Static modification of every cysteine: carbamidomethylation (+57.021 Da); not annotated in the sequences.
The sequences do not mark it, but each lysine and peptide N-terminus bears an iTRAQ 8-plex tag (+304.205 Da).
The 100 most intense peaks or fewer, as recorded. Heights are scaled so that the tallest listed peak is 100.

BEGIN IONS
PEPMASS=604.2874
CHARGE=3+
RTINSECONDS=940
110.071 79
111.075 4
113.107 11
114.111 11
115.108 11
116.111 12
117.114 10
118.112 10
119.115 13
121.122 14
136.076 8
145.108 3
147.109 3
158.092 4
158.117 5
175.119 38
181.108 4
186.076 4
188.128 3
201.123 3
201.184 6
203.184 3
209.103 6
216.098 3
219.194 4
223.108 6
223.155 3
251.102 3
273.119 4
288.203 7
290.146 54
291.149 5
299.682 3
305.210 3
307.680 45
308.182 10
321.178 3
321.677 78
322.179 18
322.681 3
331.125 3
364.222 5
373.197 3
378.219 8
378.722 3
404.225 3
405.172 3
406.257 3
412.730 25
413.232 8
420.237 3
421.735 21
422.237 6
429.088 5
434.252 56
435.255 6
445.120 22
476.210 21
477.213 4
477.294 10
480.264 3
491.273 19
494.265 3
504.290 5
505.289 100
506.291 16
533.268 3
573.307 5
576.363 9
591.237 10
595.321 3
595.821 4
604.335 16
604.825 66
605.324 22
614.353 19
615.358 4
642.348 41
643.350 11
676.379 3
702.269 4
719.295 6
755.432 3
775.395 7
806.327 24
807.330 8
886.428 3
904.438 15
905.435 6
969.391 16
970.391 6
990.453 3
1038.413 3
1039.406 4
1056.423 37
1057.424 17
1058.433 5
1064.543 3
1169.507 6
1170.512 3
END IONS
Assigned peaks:
505.289,b2
110.071,H immonium
321.677,b3 2+
434.252,b1
290.146,y2
642.348,b3
175.119,y1
1056.423,y9
412.730,b5-H2O 2+
806.327,y7
421.735,b5 2+
476.210,y4
614.353,a3
322.179,b3 2+ M+1
1057.424,y9 M+1
506.291,b2 M+1
969.391,y8
121.122,reporter ion
119.115,reporter ion
116.111,reporter ion
114.111,reporter ion
115.108,reporter ion
113.107,reporter ion
643.350,b3 M+1
117.114,reporter ion
118.112,reporter ion
477.294,a2
591.237,y5
378.219,b4 2+
413.232,b5-H2O 2+ M+1
807.330,y7 M+1
136.076,Y immonium
970.391,y8 M+1
422.237,b5 2+ M+1
1169.507,y10
435.255,b1 M+1
223.108,int(SY-CO)
719.295,y6
209.103,int(AH)
291.149,y2 M+1
1058.433,y9 M+2
158.092,y1-NH3
181.108,int(AH-CO)
702.269,y6-NH3
273.119,y2-NH3
111.075,H immonium M+1
615.358,a3 M+1
477.213,y4 M+1
1039.406,y9-H2O M+1
331.125,int(SQD)
1170.512,y10 M+1
1038.413,y9-H2O
406.257,a1
755.432,b4
201.123,int(IS)
378.722,b4 2+ M+1
216.098,int(SQ)
305.210,cleaved tag
322.681,b3 2+ M+2
405.172,y3
251.102,int(SY)
494.265,b6-H2O 2+
Putative IDs:
* EAHISYSQDADDR (confidence 0.99)
Mods: only the fixed ones; Monoisotopic mass: 1809.8436 Da; Error: -1.8 ppm; Cleavages seen: 12 of 12; Measured neutral mass: 1809.840 Da

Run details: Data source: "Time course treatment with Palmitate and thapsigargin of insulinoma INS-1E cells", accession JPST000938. The sample was taken from Rattus rattus. Sample conditions: material: INS-1E insulinoma cells; strain: INS-1E. Digestion of the proteins employed trypsin. Instrument: LTQ Orbitrap Velos; fragmentation: HCD.